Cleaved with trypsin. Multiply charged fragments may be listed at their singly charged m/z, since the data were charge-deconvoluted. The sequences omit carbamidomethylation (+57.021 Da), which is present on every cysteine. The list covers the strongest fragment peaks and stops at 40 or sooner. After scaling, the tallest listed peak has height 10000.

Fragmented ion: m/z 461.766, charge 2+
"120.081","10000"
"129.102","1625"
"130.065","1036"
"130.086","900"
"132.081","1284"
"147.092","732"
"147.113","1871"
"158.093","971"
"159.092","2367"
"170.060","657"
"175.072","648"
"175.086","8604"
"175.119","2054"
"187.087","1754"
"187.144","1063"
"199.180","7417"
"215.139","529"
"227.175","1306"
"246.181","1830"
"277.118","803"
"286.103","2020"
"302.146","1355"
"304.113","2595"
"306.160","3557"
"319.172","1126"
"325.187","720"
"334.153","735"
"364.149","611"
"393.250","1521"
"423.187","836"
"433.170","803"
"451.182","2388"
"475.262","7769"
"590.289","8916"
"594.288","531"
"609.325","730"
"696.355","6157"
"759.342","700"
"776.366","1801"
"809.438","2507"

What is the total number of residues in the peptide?
It contains 8 residues.

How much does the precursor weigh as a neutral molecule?
The expression (m/z − 1.00728) × 2 evaluates to 921.517 Da.

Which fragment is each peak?
120.081 = F immonium, 129.102 = y1-H2O, 130.086 = y1-NH3, 147.113 = y1, 199.180 = a2, 227.175 = b2, 246.181 = y2, 286.103 = internal SSE-H2O, 304.113 = internal SSE, 364.149 = internal SEF, 393.250 = y3, 451.182 = internal SSEF, 609.325 = y5, 696.355 = y6, 809.438 = y7

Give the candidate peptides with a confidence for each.
ILSSEFVK
Confidence: secure, 99%
Alternatives: none in contention

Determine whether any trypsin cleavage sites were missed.
No site was missed.

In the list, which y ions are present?
y1, y2, y3, y5, y6 and y7.

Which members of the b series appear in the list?
b2.